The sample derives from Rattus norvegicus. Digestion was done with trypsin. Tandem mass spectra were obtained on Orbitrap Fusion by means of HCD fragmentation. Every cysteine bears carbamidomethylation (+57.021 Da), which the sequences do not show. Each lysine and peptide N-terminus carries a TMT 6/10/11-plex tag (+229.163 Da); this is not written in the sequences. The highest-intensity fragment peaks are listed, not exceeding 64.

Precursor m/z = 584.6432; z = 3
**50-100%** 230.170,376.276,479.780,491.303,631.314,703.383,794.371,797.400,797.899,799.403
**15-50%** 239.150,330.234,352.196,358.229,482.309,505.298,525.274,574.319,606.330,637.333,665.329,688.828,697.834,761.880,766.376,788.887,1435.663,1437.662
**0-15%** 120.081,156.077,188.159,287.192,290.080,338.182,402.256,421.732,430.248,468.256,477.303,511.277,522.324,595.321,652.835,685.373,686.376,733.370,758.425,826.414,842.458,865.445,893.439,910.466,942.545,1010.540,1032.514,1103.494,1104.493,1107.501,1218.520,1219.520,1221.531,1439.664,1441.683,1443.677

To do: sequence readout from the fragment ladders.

Precursor at m/z 584.6432 and 3+, hence neutral mass 1750.908 Da.

y ladder as read from the C-terminus, with water plus a proton (19.018) as the base:
y1 376.276: +357.258 = K(+229.16)
y2 491.303: +115.027 = D
y3 606.330: +115.027 = D
y4 703.383: +97.053 = P
From the last y ion up to MH+: 1048.53 = a gap, left open

Stepping through the b ions from the N-terminus, beginning from a proton (1.007):
b1 287.192: +286.185 = G with the terminal +229.16
b2 358.229: +71.037 = A
b3 505.298: +147.069 = F
b4 665.329: +160.031 = C(+57.02)
b5 794.371: +129.042 = E
b6 893.439: +99.068 = V

Between the cleavages of b 893.439 and y 703.383, by the precursor mass: 156.10 = R

The spectrum is assigned to GAFCEVRPDDK, calculated mass 1750.908 Da.

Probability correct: 99%
Identified fragments:
m/z 120.081: Imm-F
m/z 230.170: whole tag
m/z 287.192: b1+
m/z 290.080: int. CE
m/z 330.234: a2+
m/z 352.196: y4++
m/z 358.229: b2+
m/z 376.276: y1+
m/z 421.732: y5-NH3++
m/z 430.248: y5++
m/z 468.256: int. VRPD
m/z 477.303: a3+
m/z 479.780: y6++
m/z 491.303: y2+
m/z 505.298: b3+
m/z 525.274: b7++
m/z 606.330: y3+
m/z 631.314: b9++
m/z 637.333: a4+
m/z 665.329: b4+
m/z 685.373: y4-H2O+
m/z 688.828: b10++
m/z 703.383: y4+
m/z 733.370: y10++
m/z 766.376: a5+
m/z 794.371: b5+
m/z 842.458: y5-NH3+
m/z 865.445: a6+
m/z 893.439: b6+
m/z 1032.514: b7-NH3+